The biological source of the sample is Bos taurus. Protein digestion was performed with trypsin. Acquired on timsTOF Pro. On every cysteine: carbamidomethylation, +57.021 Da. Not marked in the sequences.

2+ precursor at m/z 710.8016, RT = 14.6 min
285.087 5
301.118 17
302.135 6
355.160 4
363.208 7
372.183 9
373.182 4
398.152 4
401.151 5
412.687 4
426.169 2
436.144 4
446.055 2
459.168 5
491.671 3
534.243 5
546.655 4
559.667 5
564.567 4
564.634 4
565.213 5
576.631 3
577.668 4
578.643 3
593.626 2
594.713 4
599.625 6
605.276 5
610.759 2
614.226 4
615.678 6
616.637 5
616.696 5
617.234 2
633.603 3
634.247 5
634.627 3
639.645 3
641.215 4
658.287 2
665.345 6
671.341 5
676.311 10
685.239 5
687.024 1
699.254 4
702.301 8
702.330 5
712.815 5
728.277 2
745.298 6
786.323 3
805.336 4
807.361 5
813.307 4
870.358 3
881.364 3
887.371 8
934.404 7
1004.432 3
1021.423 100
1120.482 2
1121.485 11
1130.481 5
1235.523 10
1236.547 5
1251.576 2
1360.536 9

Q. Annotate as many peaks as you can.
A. 534.243: y4, 605.276: y5, 676.311: y6, 934.404: y8, 1021.423: y9, 1120.482: y10, 1235.523: y11, 301.118: b3, 745.298: b7, 887.371: b9, 728.277: b7-17, 870.358: b9-17, 702.301: prec-17(2+), 302.135: int. DVS, 459.168: int. AEEE

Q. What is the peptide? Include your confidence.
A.
  ANDVSEEAAEEEK (99%)

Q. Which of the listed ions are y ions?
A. y4, y5, y6, y8, y9, y10 and y11.

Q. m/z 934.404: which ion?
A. m/z 934.404: y8, the last 8 residues (EEAAEEEK), charge 1+.

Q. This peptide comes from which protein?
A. Ribosome biogenesis protein BRX1 homolog (BRIX1, Q3SZZ0), residues 32 to 44.

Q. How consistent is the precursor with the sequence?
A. We calculate m/z 710.8074, so the error is -8.1 ppm.